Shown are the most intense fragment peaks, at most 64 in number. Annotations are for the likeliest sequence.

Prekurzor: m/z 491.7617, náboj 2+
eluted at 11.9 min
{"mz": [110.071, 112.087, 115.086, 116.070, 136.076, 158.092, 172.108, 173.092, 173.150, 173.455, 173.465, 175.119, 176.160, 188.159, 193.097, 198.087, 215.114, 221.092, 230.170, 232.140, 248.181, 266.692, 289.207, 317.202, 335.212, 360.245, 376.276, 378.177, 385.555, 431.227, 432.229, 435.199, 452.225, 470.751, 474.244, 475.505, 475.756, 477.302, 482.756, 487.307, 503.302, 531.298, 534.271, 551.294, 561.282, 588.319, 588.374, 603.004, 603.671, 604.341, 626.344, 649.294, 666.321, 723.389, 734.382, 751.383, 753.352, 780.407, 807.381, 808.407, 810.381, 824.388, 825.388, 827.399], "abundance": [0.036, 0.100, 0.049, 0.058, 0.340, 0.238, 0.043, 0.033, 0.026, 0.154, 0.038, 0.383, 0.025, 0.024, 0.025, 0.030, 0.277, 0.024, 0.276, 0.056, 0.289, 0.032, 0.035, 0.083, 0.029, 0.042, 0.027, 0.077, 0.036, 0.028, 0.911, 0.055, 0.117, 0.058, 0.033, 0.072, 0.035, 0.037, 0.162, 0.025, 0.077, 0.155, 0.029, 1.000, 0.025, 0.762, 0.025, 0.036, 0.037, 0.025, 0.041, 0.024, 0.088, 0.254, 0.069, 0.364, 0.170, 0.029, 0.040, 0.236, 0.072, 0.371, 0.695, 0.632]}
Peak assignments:
- y1 +R, 175.12
- y2 +G, 232.14
- y4 +GY, 452.23
- y5 +V, 551.29
- y6 +D, 666.32
- b1 +(tmt)-S, 317.20
- b2 +D, 432.23
- b3 +V, 531.30
- b4 +G, 588.32
- b5 +Y, 751.38
- b6 +G, 808.41
- y1-NH3, 158.09
- y2-NH3, 215.11
- y3-NH3, 378.18
- y4-NH3, 435.20
- y5-NH3, 534.27
- y6-NH3, 649.29
- a1, 289.21
- a3, 503.30
- a5, 723.39
- a6, 780.41
- precursor-H2O^2, 482.76
- internal-GY-CO, 193.10
- internal-GY, 221.09
- immonium R-NH3, 112.09
- immonium Y, 136.08
- cleaved tag, 230.17
Candidates, best first:
  (tmt)-SDVGYGR - confident, 99%
Chemical formula: C39[13C]4H68N11[15N]O14
Share of listed intensity explained: 64%
Bonds covered: 6 of 6
From protein: Armadillo repeat-containing protein 3 (ARMC3, Q5W041)
Position in protein: 620-626
Organism: Homo sapiens
Measured neutral mass: 981.509 Da
Residues the ladder does not order: none

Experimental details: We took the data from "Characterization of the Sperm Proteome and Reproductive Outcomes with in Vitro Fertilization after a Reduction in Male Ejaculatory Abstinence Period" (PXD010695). Sampled organism(s): Homo sapiens. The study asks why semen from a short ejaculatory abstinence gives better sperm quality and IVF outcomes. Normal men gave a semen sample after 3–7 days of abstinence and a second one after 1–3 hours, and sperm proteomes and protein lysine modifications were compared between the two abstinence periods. Sample conditions: material: sperm from semen; clinical group: normal. The enzyme used for digestion was trypsin. Peptides were fragmented with HCD and the spectra were recorded on Orbitrap Fusion.